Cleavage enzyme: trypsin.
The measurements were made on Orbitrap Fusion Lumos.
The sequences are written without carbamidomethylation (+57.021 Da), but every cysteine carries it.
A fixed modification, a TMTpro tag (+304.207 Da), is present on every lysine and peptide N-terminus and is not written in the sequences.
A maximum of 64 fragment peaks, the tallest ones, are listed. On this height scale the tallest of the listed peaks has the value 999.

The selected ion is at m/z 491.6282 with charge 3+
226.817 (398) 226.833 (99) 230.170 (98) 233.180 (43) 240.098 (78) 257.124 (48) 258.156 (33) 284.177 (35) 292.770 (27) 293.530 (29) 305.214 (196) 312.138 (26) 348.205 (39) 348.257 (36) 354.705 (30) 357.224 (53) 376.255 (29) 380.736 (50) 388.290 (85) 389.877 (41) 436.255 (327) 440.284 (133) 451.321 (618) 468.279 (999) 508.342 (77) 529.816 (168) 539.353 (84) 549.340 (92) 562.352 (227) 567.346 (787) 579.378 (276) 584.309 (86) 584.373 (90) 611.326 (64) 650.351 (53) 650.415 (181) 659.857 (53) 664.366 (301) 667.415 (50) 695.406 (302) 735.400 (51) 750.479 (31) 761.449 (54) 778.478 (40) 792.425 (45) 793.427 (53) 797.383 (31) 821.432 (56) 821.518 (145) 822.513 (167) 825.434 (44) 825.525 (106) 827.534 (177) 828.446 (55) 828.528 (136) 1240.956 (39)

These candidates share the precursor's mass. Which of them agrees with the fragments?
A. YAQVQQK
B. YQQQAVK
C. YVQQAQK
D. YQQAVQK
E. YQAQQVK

Selected: C, YVQQAQK. Matched fragment ions of the b and y series: 3 for A, 2 for B, 7 for C, 3 for D and 2 for E.

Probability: 0.99
Peaks accounted for: {"QQ internal": 257.12, "tag ion": 305.21, "a1+": 440.28, "y1+": 451.32, "b1+": 468.28, "a2+": 539.35, "b2-H2O+": 549.34, "y2-NH3+": 562.35, "b2+": 567.35, "y2+": 579.38, "y3+": 650.42, "a3+": 667.42, "b3+": 695.41, "y4-NH3+": 761.45, "y4+": 778.48}